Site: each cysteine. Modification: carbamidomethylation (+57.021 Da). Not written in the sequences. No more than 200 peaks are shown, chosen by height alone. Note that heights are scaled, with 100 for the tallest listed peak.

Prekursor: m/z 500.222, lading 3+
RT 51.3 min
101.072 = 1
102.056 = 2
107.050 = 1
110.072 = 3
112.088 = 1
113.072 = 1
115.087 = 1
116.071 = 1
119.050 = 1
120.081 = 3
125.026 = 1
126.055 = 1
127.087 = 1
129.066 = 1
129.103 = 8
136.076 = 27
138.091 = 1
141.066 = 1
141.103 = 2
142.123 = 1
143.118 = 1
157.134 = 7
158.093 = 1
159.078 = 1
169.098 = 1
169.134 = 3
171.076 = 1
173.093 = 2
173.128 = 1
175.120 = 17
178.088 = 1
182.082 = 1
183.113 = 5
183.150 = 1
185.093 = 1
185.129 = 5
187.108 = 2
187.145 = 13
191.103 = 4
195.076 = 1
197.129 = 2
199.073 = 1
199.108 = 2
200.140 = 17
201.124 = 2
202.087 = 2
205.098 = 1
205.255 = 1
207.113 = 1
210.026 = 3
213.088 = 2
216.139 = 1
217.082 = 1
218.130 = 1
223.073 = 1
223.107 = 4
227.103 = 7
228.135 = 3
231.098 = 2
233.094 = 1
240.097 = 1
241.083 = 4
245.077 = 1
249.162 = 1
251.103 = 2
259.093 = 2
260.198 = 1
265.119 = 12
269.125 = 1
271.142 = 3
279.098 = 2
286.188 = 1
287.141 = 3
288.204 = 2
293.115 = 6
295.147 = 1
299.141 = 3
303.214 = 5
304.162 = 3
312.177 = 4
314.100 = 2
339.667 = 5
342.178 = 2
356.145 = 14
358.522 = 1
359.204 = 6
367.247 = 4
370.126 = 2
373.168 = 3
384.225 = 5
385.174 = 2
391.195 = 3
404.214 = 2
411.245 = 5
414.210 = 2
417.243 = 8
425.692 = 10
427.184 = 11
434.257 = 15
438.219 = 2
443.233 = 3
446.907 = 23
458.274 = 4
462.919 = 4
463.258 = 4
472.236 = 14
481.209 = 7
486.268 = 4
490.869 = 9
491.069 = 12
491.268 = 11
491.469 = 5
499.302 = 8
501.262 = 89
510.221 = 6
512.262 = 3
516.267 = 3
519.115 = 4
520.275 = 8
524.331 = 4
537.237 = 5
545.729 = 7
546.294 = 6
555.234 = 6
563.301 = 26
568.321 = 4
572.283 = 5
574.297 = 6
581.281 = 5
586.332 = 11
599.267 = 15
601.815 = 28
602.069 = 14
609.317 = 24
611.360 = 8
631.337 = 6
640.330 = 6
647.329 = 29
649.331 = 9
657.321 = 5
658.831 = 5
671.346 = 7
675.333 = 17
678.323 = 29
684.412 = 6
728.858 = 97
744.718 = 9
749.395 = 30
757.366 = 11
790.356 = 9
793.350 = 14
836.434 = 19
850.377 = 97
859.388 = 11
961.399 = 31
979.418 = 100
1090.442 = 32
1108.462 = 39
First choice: NLYEEGDDEMKR (0.99)
Modifications: none | Elemental formula: C61H95N17O25S | Calculated monoisotopic mass: 1497.6406 Da | Cleavages seen: 10 of 11 | Protein match: Calcyclin binding protein, putative (BN1205_107240, B9PZD2) | Location: 225-236 | Species: Toxoplasma gondii | Measured neutral mass: 1497.644 Da | Residues the ladder does not order: N1-L2
Peak identities:
ion	m/z
y1	175.12
y2	303.21
y3	434.26
y4	563.30
y5	678.32
y5^2+	339.67
y6	793.35
y7	850.38
y7^2+	425.69
y8	979.42
y9	1108.46
b2	228.14
b3	391.20
y1-NH3	158.09
y2-NH3	286.19
y8-H2O	961.40
y8-H2O^2+	481.21
y9-H2O	1090.44
y9-H2O^2+	545.73
a2	200.14
internal-DE-CO	217.08
internal-EE-CO	231.10
internal-EE-H2O	241.08
internal-DE	245.08
internal-EE	259.09
internal-YE-CO	265.12
internal-YE	293.12
imm(E)	102.06
imm(R-NH3)	112.09
imm(Y)	136.08

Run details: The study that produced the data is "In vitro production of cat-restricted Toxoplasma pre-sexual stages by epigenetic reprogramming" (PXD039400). The study covers Homo sapiens and Toxoplasma gondii RH. Recorded for this sample: strain: RH AP2XII-1 mAID / AP2XI-2 mAID; material: infected human foreskin fibroblast cells; genotype: AP2XII-1 and AP2XI-2 conditional double knockdown (auxin-inducible degron); treatment: indole-3-acetic acid (AP2 depletion); time: 48 h; medium: DMEM with 10% fetal bovine serum. The proteins were cleaved with trypsin. Acquisition instrument: Q Exactive HF.